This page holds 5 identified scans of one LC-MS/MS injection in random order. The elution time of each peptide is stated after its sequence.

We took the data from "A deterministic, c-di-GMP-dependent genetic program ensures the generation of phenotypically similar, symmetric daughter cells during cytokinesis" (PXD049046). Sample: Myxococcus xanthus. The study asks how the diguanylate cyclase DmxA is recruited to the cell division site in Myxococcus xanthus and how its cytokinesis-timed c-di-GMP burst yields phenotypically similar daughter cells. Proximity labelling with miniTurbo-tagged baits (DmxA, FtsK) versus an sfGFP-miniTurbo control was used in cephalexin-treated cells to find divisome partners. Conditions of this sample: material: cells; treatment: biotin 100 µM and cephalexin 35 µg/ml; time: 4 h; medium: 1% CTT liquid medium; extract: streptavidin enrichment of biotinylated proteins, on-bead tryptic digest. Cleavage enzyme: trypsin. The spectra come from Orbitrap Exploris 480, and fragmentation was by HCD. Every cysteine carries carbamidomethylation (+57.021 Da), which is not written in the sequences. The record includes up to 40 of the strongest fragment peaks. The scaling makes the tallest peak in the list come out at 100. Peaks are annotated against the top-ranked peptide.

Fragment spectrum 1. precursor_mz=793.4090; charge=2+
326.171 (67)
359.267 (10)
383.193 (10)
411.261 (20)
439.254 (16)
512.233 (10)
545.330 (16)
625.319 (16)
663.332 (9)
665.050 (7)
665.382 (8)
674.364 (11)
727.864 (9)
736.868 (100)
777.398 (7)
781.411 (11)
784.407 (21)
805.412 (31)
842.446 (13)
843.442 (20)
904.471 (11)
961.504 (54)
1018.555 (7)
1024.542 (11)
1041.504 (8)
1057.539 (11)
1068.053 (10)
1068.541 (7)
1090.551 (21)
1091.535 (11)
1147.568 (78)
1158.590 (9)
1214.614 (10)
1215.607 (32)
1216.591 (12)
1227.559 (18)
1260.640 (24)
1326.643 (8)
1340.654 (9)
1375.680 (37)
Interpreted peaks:
* 359.27 = y3 +LVK
* 545.33 = y5 +GE
* 674.36 = y6 +E
* 805.41 = y7 +M
* 904.47 = y8 +V
* 961.50 = y9 +G
* 1090.55 = y10 +E
* 1147.57 = y11 +G
* 1260.64 = y12 +L
* 1375.68 = y13 +D
* 736.87 = y14(2+) +P
* 326.17 = b3 +LPD
* 439.25 = b4 +L
* 625.32 = b6 +GE
* 781.41 = b8 +GV
* 1041.50 = b10 +ME
* 1227.56 = b12 +GE
* 1340.65 = b13 +L
* 727.86 = y14-18(2+)
* 411.26 = a4
* 784.41 = precursor-18(2+)
* 383.19 = int. PDLG
* 512.23 = int. PDLGE
Ranking:
  LPDLGEGVMEGELVK - confident
tR = 28.6 min

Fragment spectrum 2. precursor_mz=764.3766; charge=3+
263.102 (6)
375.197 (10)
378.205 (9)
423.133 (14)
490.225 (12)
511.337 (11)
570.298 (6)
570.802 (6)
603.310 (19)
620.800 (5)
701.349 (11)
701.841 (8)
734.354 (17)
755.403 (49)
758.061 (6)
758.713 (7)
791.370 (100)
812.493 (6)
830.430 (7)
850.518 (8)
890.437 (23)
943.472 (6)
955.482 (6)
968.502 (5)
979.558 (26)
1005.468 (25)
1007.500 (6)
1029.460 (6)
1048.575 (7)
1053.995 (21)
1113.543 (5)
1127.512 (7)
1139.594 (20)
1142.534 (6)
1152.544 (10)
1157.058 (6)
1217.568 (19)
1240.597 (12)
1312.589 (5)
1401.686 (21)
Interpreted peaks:
* 375.20 = y3 +EAR
* 490.23 = y4 +D
* 603.31 = y5 +I
* 734.35 = y6 +M
* 791.37 = y7 +G
* 890.44 = y8 +V
* 1005.47 = y9 +D
* 1152.54 = y10 +F
* 1312.59 = y11 +C
* 1054.00 = y18(2+)
* 511.34 = b5
* 850.52 = b8 +PEL
* 979.56 = b9 +E
* 1139.59 = b10 +C
* 570.30 = b10(2+)
* 1401.69 = b12 +FD
* 701.35 = b12(2+)
* 758.71 = precursor-17(3+)
* 263.10 = int. FD
* 423.13 = int. CFD
* 570.80 = b10(2+) M+1
Ranking:
  AIGLRPELECFDVGMIDEAR - confident
tR = 33.0 min

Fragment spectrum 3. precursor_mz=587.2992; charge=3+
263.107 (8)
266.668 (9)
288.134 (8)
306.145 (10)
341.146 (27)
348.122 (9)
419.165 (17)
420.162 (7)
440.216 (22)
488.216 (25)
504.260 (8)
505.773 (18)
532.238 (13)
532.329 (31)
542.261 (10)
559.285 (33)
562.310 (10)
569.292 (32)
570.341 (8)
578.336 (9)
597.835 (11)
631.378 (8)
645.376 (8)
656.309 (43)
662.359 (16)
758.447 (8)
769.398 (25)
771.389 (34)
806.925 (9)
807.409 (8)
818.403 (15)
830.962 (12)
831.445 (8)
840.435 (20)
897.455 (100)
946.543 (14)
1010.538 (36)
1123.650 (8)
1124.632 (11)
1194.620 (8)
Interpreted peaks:
* 656.31 = y5
* 769.40 = y6 +L
* 840.44 = y7 +A
* 897.46 = y8 +G
* 1010.54 = y9 +L
* 505.77 = y9(2+)
* 562.31 = y10(2+) +L
* 597.84 = y11(2+) +A
* 662.36 = y12(2+) +E
* 771.39 = y14(2+) +SM
* 306.15 = b3 +FAS
* 288.13 = b3-18
* 348.12 = int. SME
Ranking:
  FASMEALLGALSQEHR - confident
tR = 36.7 min

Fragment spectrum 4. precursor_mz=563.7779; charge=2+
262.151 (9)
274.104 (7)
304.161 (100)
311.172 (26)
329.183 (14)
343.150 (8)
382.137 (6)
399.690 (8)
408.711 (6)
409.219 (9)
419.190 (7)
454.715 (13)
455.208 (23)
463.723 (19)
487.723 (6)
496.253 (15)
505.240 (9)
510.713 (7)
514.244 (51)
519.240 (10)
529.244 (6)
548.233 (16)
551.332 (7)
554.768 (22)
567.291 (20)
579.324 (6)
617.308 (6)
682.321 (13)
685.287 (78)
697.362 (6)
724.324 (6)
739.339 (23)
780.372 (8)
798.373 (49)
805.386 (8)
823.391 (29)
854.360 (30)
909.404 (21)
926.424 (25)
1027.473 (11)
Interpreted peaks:
* 304.16 = y2 +ER
* 419.19 = y3 +D
* 548.23 = y4 +E
* 685.29 = y5 +H
* 343.15 = y5(2+)
* 798.37 = y6 +L
* 399.69 = y6(2+)
* 926.42 = y7 +Q
* 463.72 = y7(2+)
* 1027.47 = y8 +T
* 514.24 = y8(2+)
* 329.18 = b3 +VTQ
* 579.32 = b5 +LH
* 823.39 = b7 +ED
* 780.37 = y6-18
* 909.40 = y7-17
* 454.72 = y7-18(2+)
* 455.21 = y7-17(2+)
* 505.24 = y8-18(2+)
* 311.17 = b3-18
* 805.39 = b7-18
* 551.33 = a5
* 554.77 = precursor-18(2+)
* 382.14 = int. HED
Ranking:
  VTQLHEDER - confident
tR = 8.6 min

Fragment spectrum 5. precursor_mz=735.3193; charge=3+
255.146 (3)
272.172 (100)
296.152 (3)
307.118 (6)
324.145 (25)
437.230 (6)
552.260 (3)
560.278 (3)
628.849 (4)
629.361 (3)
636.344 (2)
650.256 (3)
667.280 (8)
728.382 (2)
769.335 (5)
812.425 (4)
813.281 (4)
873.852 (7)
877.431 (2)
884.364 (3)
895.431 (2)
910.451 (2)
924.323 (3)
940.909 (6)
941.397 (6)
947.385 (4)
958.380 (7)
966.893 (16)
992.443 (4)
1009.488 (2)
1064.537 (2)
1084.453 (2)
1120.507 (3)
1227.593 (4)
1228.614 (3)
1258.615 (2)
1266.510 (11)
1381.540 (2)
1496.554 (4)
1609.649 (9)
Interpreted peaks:
* 272.17 = y2 +PR
* 947.39 = y8
* 1084.45 = y9 +H
* 769.34 = y13(2+)
* 884.36 = y15(2+) +DD
* 940.91 = y16(2+) +L
* 324.15 = b2 +WH
* 437.23 = b3 +L
* 552.26 = b4 +D
* 667.28 = b5 +D
* 877.43 = b7 +PL
* 992.44 = b8 +D
* 1120.51 = b9 +Q
* 966.89 = b16(2+)
* 255.15 = y2-17
* 958.38 = b16-17(2+)
* 296.15 = a2
Ranking:
  WHLDDPLDQHGCEVDDPR - confident
tR = 23.6 min